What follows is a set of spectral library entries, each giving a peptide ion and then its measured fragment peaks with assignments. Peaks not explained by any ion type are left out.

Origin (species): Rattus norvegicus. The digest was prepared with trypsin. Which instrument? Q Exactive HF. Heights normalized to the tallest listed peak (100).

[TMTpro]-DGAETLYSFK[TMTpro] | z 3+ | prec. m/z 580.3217
120.081 22 immonium F
136.076 84 immonium Y
187.144 5 int TL-CO
215.139 2 int TL
223.108 8 int YS-CO
251.103 5 int YS
299.698 3 y_2^2
305.214 8 cleaved tag
420.241 8 b_1
451.320 64 y_1
477.263 13 b_2
520.305 7 a_3
530.289 2 b_3-H2O
548.300 40 b_3
598.388 51 y_2
649.347 6 a_4
667.410 4 y_3-H2O
677.342 69 b_4
685.420 67 y_3
750.395 11 a_5
760.379 93 b_5-H2O
778.390 100 b_5
830.473 7 y_4-H2O
848.483 27 y_4
863.479 10 a_6
873.463 16 b_6-H2O
891.473 33 b_6
961.569 2 y_5
1054.536 2 b_7
1123.559 5 b_8-H2O
Estimated probability: 99%

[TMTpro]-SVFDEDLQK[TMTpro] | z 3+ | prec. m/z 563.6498
120.081 34 immonium F
201.123 10 int DL-CO
217.082 6 int DE-CO
226.163 4 y_1^2
227.066 6 int DE-H2O
229.118 2 int DL
235.108 3 int FD-CO
242.150 2 int LQ
245.077 19 int DE
263.102 13 int FD
305.214 13 cleaved tag
342.093 4 int DED-H2O
360.103 9 int DED
362.171 1 int VFD
364.251 2 a_1
392.146 2 int FDE
392.246 26 b_1
451.319 88 y_1
463.319 9 a_2
473.304 8 b_2-H2O
491.314 61 b_2
507.172 4 int FDED
561.370 6 y_2-H2O
579.378 56 y_2
610.388 8 a_3
638.383 43 b_3
692.463 9 y_3
753.409 69 b_4
790.462 2 y_4-NH3
807.489 4 y_4
854.458 2 a_5
882.451 12 b_5
979.468 6 b_6-H2O
997.479 100 b_6
1082.567 1 a_7
1110.562 3 b_7
Estimated probability: 99%

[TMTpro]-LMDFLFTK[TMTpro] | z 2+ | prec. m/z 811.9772
120.081 10 immonium F
305.214 17 cleaved tag
390.304 12 a_1
394.143 2 int MDF
418.299 29 b_1
451.320 27 y_1
521.346 2 a_2
549.339 10 b_2
552.368 24 y_2
664.366 47 b_3
699.436 32 y_3
802.973 3 parent-H2O^2
896.524 8 a_5
924.518 39 b_5
959.589 22 y_5
1043.592 6 a_6
1071.588 23 b_6
1074.616 10 y_6
1154.625 3 b_7-H2O
1172.635 9 b_7
1205.656 15 y_7
1622.947 100 parent
Estimated probability: 99%

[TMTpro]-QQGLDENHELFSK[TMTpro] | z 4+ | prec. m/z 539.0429
110.071 67 immonium H
120.081 100 immonium F
252.109 7 int NH
267.109 7 int HE
305.214 42 cleaved tag
381.152 9 int ENH
405.278 11 a_1
433.273 72 b_1
451.320 62 y_1
496.178 10 int DENH
561.331 20 b_2
601.326 16 b_3-NH3
618.353 60 b_3
685.420 38 y_3
798.504 30 y_4
846.464 6 b_5
927.547 17 y_5
1064.605 9 y_6
1072.523 6 b_7-NH3
1089.548 20 b_7
1198.613 10 a_8
1226.607 16 b_8
1327.654 7 a_9
1338.625 16 b_9-NH3
1355.650 34 b_9
1422.718 15 y_9
1468.734 8 b_10
Estimated probability: 99%

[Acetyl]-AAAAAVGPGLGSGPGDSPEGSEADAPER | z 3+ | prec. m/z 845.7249
143.081 3 int AA
155.081 9 int GP
157.097 4 a_2
175.119 11 y_1
185.092 33 b_2
199.108 4 int PE-CO
212.103 8 int GPG
214.118 4 int AAA
227.102 5 int PE
228.134 7 a_3
256.129 70 b_3
268.165 3 int PGL
270.108 5 int PGD
325.187 5 int AVGP
327.131 4 int GPGD
327.166 100 b_4
357.140 4 int PGDS
384.188 5 y_3-NH3
398.203 66 b_5
401.214 20 y_3
469.240 3 int PGLGSG
472.251 53 y_4
497.271 13 b_6
554.293 5 b_7
587.278 8 y_5
658.315 13 y_6
787.357 9 y_7
874.390 8 y_8
931.411 30 y_9
1060.454 11 y_10
1139.493 5 y_11-H2O
1157.506 63 y_11
1226.527 3 y_12-H2O
1244.539 32 y_12
1359.564 5 y_13
1416.588 4 y_14
1495.631 5 y_15-H2O
1513.641 24 y_15
1570.661 14 y_16
1657.693 5 y_17
1696.703 3 y_18-H2O
1714.714 9 y_18
1963.861 5 y_21-H2O
1981.873 14 y_21
2020.883 4 y_22-H2O
2038.894 7 y_22
Estimated probability: 99%